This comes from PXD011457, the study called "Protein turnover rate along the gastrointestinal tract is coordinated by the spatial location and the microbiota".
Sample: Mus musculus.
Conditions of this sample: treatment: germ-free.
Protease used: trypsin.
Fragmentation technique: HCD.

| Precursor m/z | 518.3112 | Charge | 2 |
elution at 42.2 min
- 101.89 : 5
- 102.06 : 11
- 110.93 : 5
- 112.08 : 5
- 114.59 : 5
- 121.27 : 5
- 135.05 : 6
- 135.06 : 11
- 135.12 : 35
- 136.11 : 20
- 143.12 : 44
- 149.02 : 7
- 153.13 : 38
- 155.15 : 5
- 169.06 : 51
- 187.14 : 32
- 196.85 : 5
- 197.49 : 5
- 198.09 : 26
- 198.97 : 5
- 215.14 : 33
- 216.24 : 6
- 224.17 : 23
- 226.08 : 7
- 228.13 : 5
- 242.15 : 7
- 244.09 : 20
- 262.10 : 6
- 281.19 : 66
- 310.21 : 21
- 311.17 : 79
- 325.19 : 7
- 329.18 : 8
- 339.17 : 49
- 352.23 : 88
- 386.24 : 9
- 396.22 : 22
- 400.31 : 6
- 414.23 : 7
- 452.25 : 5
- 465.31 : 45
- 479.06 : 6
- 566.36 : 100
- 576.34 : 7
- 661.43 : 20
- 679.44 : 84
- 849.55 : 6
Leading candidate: EGGLLTLAGAK[Label:13C(6)], 99%
Modifications: a heavy SILAC label on K11 | Monoisotopic mass: 1034.6067 Da | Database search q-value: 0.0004 | Source protein: Dihydropteridine reductase (Qdpr, Q8BVI4) | Neutral mass: 1034.608 Da
Labelled peaks:
- 101.89 : 5 "?"
- 102.06 : 11 "a1"
- 110.93 : 5 "?"
- 112.08 : 5 "?"
- 114.59 : 5 "?"
- 121.27 : 5 "?"
- 135.05 : 6 "?"
- 135.06 : 11 "?"
- 135.12 : 35 "y1-H2O"
- 136.11 : 20 "y1-NH3"
- 143.12 : 44 "?"
- 149.02 : 7 "?"
- 153.13 : 38 "y1"
- 155.15 : 5 "?"
- 169.06 : 51 "b2-H2O"
- 187.14 : 32 "int LT-CO"
- 196.85 : 5 "?"
- 197.49 : 5 "?"
- 198.09 : 26 "?"
- 198.97 : 5 "?"
- 215.14 : 33 "int LT"
- 216.24 : 6 "?"
- 224.17 : 23 "y2"
- 226.08 : 7 "b3-H2O"
- 228.13 : 5 "int GGL"
- 242.15 : 7 "int LAG"
- 244.09 : 20 "b3"
- 262.10 : 6 "?"
- 281.19 : 66 "y3"
- 310.21 : 21 "?"
- 311.17 : 79 "?"
- 325.19 : 7 "?"
- 329.18 : 8 "?"
- 339.17 : 49 "b4-H2O"
- 352.23 : 88 "y4"
- 386.24 : 9 "?"
- 396.22 : 22 "?"
- 400.31 : 6 "?"
- 414.23 : 7 "?"
- 452.25 : 5 "b5-H2O"
- 465.31 : 45 "y5"
- 479.06 : 6 "?"
- 566.36 : 100 "y6"
- 576.34 : 7 "?"
- 661.43 : 20 "y7-H2O"
- 679.44 : 84 "y7"
- 849.55 : 6 "y9"